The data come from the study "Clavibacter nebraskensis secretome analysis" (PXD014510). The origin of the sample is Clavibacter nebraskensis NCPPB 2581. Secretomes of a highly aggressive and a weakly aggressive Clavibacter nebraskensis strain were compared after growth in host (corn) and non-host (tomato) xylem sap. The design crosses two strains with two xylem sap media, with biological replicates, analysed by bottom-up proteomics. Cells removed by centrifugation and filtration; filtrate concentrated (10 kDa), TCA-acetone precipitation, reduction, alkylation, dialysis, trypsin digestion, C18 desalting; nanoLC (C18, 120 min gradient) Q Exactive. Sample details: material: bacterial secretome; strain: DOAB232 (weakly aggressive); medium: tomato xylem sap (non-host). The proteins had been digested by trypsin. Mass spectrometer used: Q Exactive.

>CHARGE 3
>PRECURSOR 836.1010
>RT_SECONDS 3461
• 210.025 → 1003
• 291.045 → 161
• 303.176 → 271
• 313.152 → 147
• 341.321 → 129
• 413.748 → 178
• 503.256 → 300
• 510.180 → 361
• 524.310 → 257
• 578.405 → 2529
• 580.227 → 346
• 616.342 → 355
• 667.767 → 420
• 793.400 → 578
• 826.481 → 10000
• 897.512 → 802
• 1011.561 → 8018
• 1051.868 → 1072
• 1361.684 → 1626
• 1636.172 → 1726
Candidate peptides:
1) GVFTNVVSENVSYVNAPLLAEQR - 90%
Modified residues: none
Elemental formula: C111H176N30O36
Theoretical neutral mass: 2505.2864 Da
Mass error: -2.1 ppm
Matched intensity: 67%
Backbone bonds with an ion: 6 of 22
Measured neutral mass: 2505.281 Da
Residues whose order the peaks leave open: G1-V14, P17-L18, A20-E21, Q22-R23
Peak labels: 826.481 is y7 | 1011.561 is y9 | 897.512 is y8 | 616.342 is y5 | 503.256 is y4 | 303.176 is y2 | 524.310 is PLLAE internal | 413.748 is y7++